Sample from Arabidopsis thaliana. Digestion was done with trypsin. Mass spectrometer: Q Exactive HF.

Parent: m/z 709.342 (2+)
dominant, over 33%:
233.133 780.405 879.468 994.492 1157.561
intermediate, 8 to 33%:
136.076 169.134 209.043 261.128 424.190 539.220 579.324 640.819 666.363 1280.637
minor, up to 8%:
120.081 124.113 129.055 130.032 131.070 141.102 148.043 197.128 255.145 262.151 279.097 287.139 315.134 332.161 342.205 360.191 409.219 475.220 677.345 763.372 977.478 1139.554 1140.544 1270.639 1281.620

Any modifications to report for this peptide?
The answer is yes: oxidation on M1.

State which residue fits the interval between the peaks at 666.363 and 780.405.
That is a gap of 114.042, so it matches asparagine (N) (residue mass 114.043).

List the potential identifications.
M(ox)IYDVNSGLFRS
Assignment confidence: confident

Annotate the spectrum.
120.081 -> immonium F, 136.076 -> immonium Y, 197.128 -> b(2)-CH4SO+, 233.133 -> a(2)+, 261.128 -> b(2)+, 262.151 -> y(2)+, 279.097 -> int YD, 360.191 -> b(3)-CH4SO+, 409.219 -> y(3)+, 424.190 -> b(3)+, 475.220 -> b(4)-CH4SO+, 539.220 -> b(4)+, 579.324 -> y(5)+, 666.363 -> y(6)+, 677.345 -> prec-CH4SO++, 763.372 -> y(7)-NH3+, 780.405 -> y(7)+, 879.468 -> y(8)+, 977.478 -> y(9)-NH3+, 994.492 -> y(9)+, 1139.554 -> y(10)-H2O+, 1140.544 -> y(10)-NH3+, 1157.561 -> y(10)+, 1270.639 -> y(11)+

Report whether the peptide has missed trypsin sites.
The missed-cleavage count is 1, with no cut after R11.

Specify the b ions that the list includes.
b2, b3 and b4.

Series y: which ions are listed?
y2, y3, y5, y6, y7, y8, y9, y10 and y11.

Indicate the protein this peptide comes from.
Wound-induced basic protein (At3g07230, A0A654F4Y0), residues 1 to 12.